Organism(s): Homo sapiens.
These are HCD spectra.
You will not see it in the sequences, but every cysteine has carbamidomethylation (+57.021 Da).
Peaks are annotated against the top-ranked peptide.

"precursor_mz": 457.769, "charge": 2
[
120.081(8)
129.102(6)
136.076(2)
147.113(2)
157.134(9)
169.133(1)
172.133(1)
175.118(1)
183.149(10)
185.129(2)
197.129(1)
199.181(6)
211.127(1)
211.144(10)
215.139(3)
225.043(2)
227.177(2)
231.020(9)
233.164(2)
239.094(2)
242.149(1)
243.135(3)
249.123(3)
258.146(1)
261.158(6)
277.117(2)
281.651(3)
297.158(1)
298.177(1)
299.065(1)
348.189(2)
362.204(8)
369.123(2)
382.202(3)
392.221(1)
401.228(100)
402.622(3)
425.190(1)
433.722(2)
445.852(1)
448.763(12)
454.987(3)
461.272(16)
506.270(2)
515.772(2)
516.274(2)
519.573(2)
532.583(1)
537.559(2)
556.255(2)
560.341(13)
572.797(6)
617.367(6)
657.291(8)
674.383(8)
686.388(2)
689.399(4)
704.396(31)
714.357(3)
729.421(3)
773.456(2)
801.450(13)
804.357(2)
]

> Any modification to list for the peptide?
Negative.

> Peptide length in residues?
Residue count: 10.

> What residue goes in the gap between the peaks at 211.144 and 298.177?
Taking the difference yields 87.033, in agreement with serine (S), residue mass 87.032.

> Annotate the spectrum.
129.102 is y1-H2O | 147.113 is y1 | 183.149 is a2 | 211.144 is b2 | 258.146 is internal LSG | 261.158 is y3 | 298.177 is b3 | 348.189 is y4 | 392.221 is y9-H2O 2+ | 401.228 is y9 2+ | 448.763 is precursor-H2O 2+ | 461.272 is y5 | 560.341 is y6 | 617.367 is y7 | 686.388 is y8-H2O | 704.396 is y8 | 801.450 is y9

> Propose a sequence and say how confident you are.
LPSGVLSGGK, confident